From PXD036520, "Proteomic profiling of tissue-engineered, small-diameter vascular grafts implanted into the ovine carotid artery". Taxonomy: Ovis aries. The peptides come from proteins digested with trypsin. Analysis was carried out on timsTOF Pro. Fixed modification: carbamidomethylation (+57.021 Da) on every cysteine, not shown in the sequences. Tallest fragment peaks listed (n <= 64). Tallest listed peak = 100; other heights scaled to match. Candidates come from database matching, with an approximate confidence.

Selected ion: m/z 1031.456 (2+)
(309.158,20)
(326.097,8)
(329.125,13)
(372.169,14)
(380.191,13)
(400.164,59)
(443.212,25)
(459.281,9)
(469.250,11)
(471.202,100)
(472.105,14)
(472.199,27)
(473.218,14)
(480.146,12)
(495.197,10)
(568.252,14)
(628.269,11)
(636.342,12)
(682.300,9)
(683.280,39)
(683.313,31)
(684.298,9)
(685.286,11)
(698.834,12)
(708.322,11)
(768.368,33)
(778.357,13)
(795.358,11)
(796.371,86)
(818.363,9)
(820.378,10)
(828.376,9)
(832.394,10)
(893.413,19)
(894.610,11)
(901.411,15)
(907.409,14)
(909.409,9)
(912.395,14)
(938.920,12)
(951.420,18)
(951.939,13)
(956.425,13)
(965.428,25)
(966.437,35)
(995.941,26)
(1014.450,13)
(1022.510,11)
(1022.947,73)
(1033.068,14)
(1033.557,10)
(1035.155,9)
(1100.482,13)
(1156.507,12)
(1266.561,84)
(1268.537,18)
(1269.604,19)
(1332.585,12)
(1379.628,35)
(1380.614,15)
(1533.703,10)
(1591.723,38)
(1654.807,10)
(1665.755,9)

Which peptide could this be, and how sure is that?
1. APACAPDLPDFSHAGFFQN, probability 99%

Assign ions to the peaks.
372.169 -> a4, 400.164 -> b4, 471.202 -> b5, 568.252 -> b6, 683.280 -> b7, 683.313 -> y6, 768.368 -> a8, 778.357 -> b8-H2O, 796.371 -> b8, 820.378 -> y7, 893.413 -> b9, 901.411 -> b17++, 907.409 -> y8, 938.920 -> y17-NH3++, 956.425 -> b18-H2O++, 965.428 -> b18++, 995.941 -> y18++, 1022.947 -> precursor-NH3++, 1266.561 -> y11, 1379.628 -> b13, 1591.723 -> y14

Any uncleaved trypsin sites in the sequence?
Zero missed sites.

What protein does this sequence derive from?
Amine oxidase (JEQ12_002717, A0A836A0U1), residues 745 to 763.

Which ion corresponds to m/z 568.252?
m/z 568.252 is assigned as b6, that is, the first 6 residues (APACAP), charge 1+.

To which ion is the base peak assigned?
m/z 471.202 is identified as b5, representing the first 5 residues (APACA), charge 1+.